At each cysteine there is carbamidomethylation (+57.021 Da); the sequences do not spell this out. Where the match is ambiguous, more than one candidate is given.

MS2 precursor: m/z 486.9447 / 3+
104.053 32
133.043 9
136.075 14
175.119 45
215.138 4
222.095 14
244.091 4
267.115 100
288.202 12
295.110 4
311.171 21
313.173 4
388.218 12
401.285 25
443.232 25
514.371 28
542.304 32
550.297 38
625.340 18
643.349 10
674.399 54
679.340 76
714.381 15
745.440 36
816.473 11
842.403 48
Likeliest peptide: RQSAVTAACLLLR [99%]
Mods: only the fixed ones
Elemental formula: C61H111N21O18S
Error: -1.0 ppm
Backbone bonds with an ion: 9 of 12
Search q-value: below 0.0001
Protein match: Glycosyl transferase, group 2 family protein (PP_1792, Q88LY4)
Taxon: Pseudomonas putida
Order not shown by the fragments: R1-A4
Fragment assignments: 133.04 imm(C(cam)), 175.12 y1, 288.20 y2, 313.17 b6-H2O^2, 401.29 y3, 443.23 b4, 514.37 y4, 542.30 b5, 625.34 b6-H2O, 643.35 b6, 674.40 y5, 714.38 b7, 745.44 y6, 816.47 y7

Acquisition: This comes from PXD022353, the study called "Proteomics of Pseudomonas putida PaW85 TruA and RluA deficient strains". The sample was taken from Pseudomonas putida KT2440. Recorded for this sample: strain: PaW85 (KT2440 isogenic); material: whole cells; genotype: rluA deletion; medium: M9 glucose + casamino acids; time: mid-log phase. The peptides result from digestion with trypsin. The mass spectrometer was LTQ Orbitrap XL.